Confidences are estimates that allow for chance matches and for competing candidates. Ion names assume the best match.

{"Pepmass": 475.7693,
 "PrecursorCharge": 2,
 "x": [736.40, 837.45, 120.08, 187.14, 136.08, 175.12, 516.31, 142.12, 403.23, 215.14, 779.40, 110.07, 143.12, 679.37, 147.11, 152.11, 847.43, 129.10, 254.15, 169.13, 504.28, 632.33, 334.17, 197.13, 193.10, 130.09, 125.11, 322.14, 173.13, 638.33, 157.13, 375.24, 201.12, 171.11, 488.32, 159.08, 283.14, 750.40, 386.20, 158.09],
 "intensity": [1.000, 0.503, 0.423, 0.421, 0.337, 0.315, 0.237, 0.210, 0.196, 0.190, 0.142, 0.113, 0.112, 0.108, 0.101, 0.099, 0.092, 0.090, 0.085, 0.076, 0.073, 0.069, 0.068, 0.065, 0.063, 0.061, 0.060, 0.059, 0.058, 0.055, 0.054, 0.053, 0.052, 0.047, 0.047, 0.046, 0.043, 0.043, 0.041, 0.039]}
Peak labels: y1 175.12 | y3 403.23 | y4 516.31 | y5 679.37 | y6 736.40 | y7 837.45 | b2 215.14 | y1-NH3 158.09 | y3-NH3 386.20 | b2-H2O 197.13 | b3-H2O 254.15 | a2 187.14 | int(TG) 159.08 | int(TGY) 322.14 | int(GYI) 334.17 | immonium Y 136.08
Putative IDs: {"LTGYIVER": "50%", "ITGYIVER": "50%"}
These differ only by I and L, which have the same mass.

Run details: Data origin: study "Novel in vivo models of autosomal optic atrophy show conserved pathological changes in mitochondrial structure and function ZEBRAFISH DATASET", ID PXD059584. The biological material was derived from Danio rerio. Sample conditions: material: larval heads. The peptides result from digestion with trypsin. These spectra were measured on Q Exactive. The peak lists were processed by MaxQuant, which moves fragments of known charge to their 1+ m/z.